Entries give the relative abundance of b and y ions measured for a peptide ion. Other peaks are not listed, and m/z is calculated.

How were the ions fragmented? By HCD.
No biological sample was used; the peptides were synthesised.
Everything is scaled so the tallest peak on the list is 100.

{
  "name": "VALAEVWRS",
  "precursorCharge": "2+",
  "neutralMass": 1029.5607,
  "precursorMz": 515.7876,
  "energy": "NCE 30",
  "mz": [106.0499, 171.1128, 262.1510, 284.1969, 355.2340, 430.7349, 448.2303, 484.2766, 547.2987, 676.3413, 747.3784, 860.4625, 931.4996],
  "abundance": [7, 62, 7, 28, 7, 7, 20, 4, 33, 64, 100, 71, 31],
  "annotation": ["y1", "b2", "y2", "b3", "b4", "y7²⁺", "y3", "b5", "y4", "y5", "y6", "y7", "y8"]
}

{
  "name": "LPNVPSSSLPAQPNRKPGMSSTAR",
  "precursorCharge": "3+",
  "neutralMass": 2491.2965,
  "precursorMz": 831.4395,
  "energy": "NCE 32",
  "mz": [175.1190, 211.1441, 325.1870, 424.2554, 651.3408, 799.4150, 806.3825, 855.9570, 899.4730, 942.9891, 986.5253, 1035.0315, 1084.5657, 1141.5872],
  "abundance": [2, 3, 12, 10, 2, 8, 1, 2, 3, 3, 7, 100, 5, 6],
  "annotation": ["y1", "b2", "b3", "b4", "y12²⁺", "y15²⁺", "y8", "y16²⁺", "y17²⁺", "y18²⁺", "b19²⁺", "y20²⁺", "y21²⁺", "y22²⁺"]
}

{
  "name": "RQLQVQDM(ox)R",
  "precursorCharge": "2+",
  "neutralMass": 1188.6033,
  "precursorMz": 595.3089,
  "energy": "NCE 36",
  "mz": [175.1190, 285.1670, 322.1544, 398.2510, 526.3096, 625.3780, 753.4366, 868.4636, 1033.5095],
  "abundance": [11, 2, 28, 4, 8, 8, 7, 100, 1],
  "annotation": ["y1", "b2", "y2", "b3", "b4", "b5", "b6", "b7", "y8"]
}

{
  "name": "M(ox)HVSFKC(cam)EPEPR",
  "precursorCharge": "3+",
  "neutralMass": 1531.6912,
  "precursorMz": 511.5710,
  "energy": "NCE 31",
  "mz": [175.1190, 249.6372, 272.1717, 285.1016, 384.1700, 394.1738, 401.2143, 453.7017, 458.2213, 471.2020, 498.2671, 518.2230, 531.7555, 566.7493, 575.2715, 618.2704, 624.8057, 627.3097, 631.2706, 693.3351, 746.3654, 787.3403, 915.4353, 1149.5358],
  "abundance": [8, 11, 76, 26, 21, 4, 3, 5, 9, 7, 100, 7, 6, 3, 19, 7, 26, 21, 3, 9, 3, 40, 4, 3],
  "annotation": ["y1", "y4²⁺", "y2", "b2", "b3", "y6²⁺", "y3", "b7²⁺", "y7²⁺", "b4", "y4", "b8²⁺", "y8²⁺", "b9²⁺", "y9²⁺", "b5", "y10²⁺", "y5", "b10²⁺", "y11²⁺", "b6", "y6", "y7", "y9"]
}

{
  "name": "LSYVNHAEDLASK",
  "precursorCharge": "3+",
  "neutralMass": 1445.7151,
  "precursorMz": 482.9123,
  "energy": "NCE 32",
  "mz": [147.1128, 201.1234, 234.1448, 305.1819, 364.1867, 418.2660, 435.7194, 457.7220, 492.7409, 533.2930, 542.2751, 623.8068, 662.3356, 667.3228, 733.3727, 870.4316, 914.4366, 984.4745, 1029.4636, 1083.5430],
  "abundance": [32, 39, 71, 26, 1, 36, 38, 2, 61, 15, 46, 70, 22, 100, 48, 26, 2, 29, 10, 10],
  "annotation": ["y1", "b2", "y2", "y3", "b3", "y4", "y8²⁺", "b8²⁺", "y9²⁺", "y5", "y10²⁺", "y11²⁺", "y6", "y12²⁺", "y7", "y8", "b8", "y9", "b9", "y10"]
}